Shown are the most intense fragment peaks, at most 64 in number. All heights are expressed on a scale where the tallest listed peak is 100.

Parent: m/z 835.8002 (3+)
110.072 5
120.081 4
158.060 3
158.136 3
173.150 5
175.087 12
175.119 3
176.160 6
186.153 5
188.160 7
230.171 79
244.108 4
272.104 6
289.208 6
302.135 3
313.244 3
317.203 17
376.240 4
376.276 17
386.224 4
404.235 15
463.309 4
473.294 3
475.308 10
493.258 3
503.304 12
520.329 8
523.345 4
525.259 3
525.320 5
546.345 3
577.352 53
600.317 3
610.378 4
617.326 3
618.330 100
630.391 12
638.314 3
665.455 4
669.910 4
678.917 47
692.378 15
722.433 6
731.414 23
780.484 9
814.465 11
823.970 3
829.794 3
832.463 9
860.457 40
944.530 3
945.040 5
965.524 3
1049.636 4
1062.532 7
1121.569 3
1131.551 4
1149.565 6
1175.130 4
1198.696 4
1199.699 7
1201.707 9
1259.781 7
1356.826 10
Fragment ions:
376.276,y(1) +K[TMT6plex]
463.309,y(2) +S
520.329,y(3) +G
577.352,y(4) +G
692.378,y(5) +D
1049.636,y(6) +K[TMT6plex]
525.320,y(6)++
1259.781,y(8) +PL
630.391,y(8)++
1356.826,y(9) +P
678.917,y(9)++
722.433,y(10)++ +S
944.530,y(13)++ +LEW[Oxidation]
317.203,b(1) +[TMT6plex]-S
404.235,b(2) +S
503.304,b(3) +V
618.330,b(4) +D
731.414,b(5) +L
860.457,b(6) +E
1062.532,b(7) +W[Oxidation]
1149.565,b(8) +S
669.910,y(9)-H2O++
814.465,y(11)-H2O++
386.224,b(2)-H2O
600.317,b(4)-H2O
1131.551,b(8)-H2O
289.208,a(1)
376.240,a(2)
475.308,a(3)
832.463,a(6)
1121.569,a(8)
829.794,prec-H2O+++
302.135,SVD internal
473.294,K[TMT6plex]D internal
665.455,PPLK[TMT6plex] internal
780.484,PPLK[TMT6plex]D internal
230.171,tag ion
945.040,y(13)++ M+1
Possible peptides:
1. [TMT6plex]-SSVDLEW[Oxidation]SPPLK[TMT6plex]DGGSK[TMT6plex]	highly likely, 90%
Modifications: a TMT 6/10/11-plex tag on the N-terminus, oxidation on W7, a TMT 6/10/11-plex tag on K12 and a TMT 6/10/11-plex tag on K17
Molecular formula: C103[13C]12H184N23[15N]3O35
Monoisotopic mass: 2504.3731 Da
Mass error: +2.3 ppm
Share of listed intensity explained: 83%
Protein match: Titin (Ttn, A2ASS6)
Protein positions: 18224-18240
Taxon: Mus musculus
Observed mass: 2504.379 Da
Residues the ladder does not order: P10-L11

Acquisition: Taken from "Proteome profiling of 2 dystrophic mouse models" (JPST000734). This one is from Mus musculus. The peptides result from digestion with trypsin. Data were collected with HCD fragmentation on Q Exactive.